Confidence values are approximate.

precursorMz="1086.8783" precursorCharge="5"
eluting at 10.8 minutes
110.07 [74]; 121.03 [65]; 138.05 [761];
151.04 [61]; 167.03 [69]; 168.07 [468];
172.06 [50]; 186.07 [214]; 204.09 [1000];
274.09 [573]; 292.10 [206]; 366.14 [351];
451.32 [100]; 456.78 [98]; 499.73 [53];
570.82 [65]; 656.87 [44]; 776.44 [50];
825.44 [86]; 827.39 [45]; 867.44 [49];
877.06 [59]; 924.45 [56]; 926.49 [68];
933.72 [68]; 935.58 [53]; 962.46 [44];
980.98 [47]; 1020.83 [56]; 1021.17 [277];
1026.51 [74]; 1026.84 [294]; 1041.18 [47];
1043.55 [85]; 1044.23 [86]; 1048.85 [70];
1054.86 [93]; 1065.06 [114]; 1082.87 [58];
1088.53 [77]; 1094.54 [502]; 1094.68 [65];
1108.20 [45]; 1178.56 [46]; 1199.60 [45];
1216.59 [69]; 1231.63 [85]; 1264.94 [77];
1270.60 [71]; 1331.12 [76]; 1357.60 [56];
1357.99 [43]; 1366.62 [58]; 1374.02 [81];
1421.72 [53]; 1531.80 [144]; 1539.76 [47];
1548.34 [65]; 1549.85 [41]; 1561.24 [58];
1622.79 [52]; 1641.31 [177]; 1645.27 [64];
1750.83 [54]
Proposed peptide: (+304.21)-DGSIVIHNLDYSDNGTFTC(+57.02)DVK(+304.21) carrying about 2352 Da of N-glycan of unsettled composition
Confidence: 0.90
Peaks accounted for:
* 110.07 = imm. H
* 138.05 = ox HexNAc fragment
* 168.07 = ox HexNAc-2H2O
* 186.07 = ox HexNAc-H2O
* 204.09 = ox HexNAc
* 274.09 = ox NeuAc-H2O
* 292.10 = ox NeuAc
* 366.14 = ox HexHexNAc
* 451.32 = y1
* 570.82 = b8^2
* 776.44 = b5
* 825.44 = y4
* 867.44 = b13^2
* 924.45 = b14^2
* 926.49 = y5
* 1026.84 = Y0^3
* 1094.54 = Y1^3
* 1231.63 = y8
* 1531.80 = b11
* 1539.76 = Y0^2
* 1641.31 = Y1^2

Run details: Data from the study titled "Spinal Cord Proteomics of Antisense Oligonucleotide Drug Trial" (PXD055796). Taxonomy: Homo sapiens. The sample: run type: fraction series; material: spinal cord tissue; extract: high-pH reversed-phase peptide fraction; fraction: 56. The digestion used trypsin. Acquired on Orbitrap Astral with HCD.